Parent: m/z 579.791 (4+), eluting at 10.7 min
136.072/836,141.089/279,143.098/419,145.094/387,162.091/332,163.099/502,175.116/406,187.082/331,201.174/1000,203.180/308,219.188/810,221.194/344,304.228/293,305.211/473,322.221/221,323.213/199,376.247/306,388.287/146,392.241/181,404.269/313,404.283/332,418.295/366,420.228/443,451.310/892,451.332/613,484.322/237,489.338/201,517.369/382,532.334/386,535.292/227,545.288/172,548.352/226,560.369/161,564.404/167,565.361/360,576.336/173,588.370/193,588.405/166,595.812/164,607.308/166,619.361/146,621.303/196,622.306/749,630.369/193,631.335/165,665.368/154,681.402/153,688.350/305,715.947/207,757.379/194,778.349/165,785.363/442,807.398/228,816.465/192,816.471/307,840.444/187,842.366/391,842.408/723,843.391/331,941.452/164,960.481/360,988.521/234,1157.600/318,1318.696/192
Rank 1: (itraq8)-DSDYGVGGATTGDPMHK(itraq8)
Posterior probability: 0.99
Mods: an iTRAQ 8-plex tag on the N-terminus and an iTRAQ 8-plex tag on K17
Bond coverage: 8 of 16
Neutral mass: 2315.135 Da
Residues the ladder does not order: D1-D3, G5-V6, G12-D13, P14-K17
Peak assignments: {"tag ion": 305.211, "a1": 392.241, "y7++": 545.288, "y8++": 595.812, "b3": 622.306, "y9++": 631.335, "y11++": 688.350, "b4": 785.363, "y4": 816.471, "b6": 941.452, "y6": 988.521}

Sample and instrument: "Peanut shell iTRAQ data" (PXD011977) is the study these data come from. The analysed material came from Arachis hypogaea. The sample: run type: fraction series; material: shell; extract: high-pH reversed-phase peptide fraction; itraq channels: mixed treatment conditions. Proteolytic enzyme: trypsin. Measurements were performed with TripleTOF 5600 as the instrument.